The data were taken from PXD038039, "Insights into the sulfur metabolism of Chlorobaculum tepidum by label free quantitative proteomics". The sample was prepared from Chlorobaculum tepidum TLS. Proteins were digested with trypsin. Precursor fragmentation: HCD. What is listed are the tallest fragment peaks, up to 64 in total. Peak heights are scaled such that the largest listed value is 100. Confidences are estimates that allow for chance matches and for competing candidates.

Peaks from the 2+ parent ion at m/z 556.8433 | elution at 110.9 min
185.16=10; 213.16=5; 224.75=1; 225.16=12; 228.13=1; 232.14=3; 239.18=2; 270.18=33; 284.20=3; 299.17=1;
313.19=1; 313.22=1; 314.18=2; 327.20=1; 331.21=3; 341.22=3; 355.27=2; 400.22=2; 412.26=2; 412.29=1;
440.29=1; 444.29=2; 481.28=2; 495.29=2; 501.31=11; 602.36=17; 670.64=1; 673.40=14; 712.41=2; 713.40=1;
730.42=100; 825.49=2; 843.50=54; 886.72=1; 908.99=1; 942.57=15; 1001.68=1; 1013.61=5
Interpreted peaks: y2 (232.14), y3 (331.21), y4 (444.29), y5 (501.31), y6 (602.36), y7 (673.40), y8 (730.42), y9 (843.50), y10 (942.57), y11 (1013.61), b3 (270.18), b5 (440.29), y3-NH3 (314.18), y8-H2O (712.41), y8-NH3 (713.40), y9-H2O (825.49), a5 (412.29), internal VL-CO (185.16), internal VL (213.16), internal AVL (284.20), internal GLVG (327.20), internal AVLG (341.22)
Peptide call: VAVLGATGLVGR 99%
Modified residues: none
Formula: C49H89N15O14
Monoisotopic mass: 1111.6713 Da
Error: +0.6 ppm
Backbone bonds with an ion: 10 of 11
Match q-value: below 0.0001
Source protein: Aspartate-semialdehyde dehydrogenase (asd, Q8KB62)
Residues: 9-20
Organism: Chlorobaculum tepidum
Neutral mass: 1111.672 Da
Residues whose order the peaks leave open: G11-R12